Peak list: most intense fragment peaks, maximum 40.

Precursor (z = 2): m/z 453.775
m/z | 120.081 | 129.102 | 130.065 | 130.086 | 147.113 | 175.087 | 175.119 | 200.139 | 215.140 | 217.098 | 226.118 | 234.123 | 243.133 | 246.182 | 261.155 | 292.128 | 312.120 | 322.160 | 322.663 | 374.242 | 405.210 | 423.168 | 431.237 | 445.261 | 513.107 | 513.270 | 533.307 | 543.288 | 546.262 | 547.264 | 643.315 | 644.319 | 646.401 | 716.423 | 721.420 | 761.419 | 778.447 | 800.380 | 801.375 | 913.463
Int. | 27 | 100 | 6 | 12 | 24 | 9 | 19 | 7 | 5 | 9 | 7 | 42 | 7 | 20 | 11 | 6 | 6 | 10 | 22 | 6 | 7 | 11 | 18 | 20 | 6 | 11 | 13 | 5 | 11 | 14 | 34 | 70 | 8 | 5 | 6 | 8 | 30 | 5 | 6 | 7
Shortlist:
1. KGAYLLNK	near certain, 99%
Elemental formula: C42H71N11O11; Backbone bonds with an ion: 5 of 7; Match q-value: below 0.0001; Protein match: Large ribosomal subunit protein uL22 (rplV, B2UMT4); Residues: 42-49
What each peak is:
129.102	y1-H2O
130.086	y1-NH3
147.113	y1
261.155	y2
292.128	internal-GAY
374.242	y3
405.210	internal-GAYL
445.261	prec-NH3++
533.307	b5
646.401	b6
721.420	y6
761.419	y7-NH3
778.447	y7

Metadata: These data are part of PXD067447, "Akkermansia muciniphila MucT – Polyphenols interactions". Sample origin: Akkermansia muciniphila ATCC BAA-835. Experimental condition: strain: MucT (ATCC BAA-835); material: cells; medium: basal medium; treatment: vehicle control; time: 12 h. Proteins were cut into peptides with trypsin. Peptides were fragmented with HCD and the spectra were recorded on Orbitrap Exploris 480.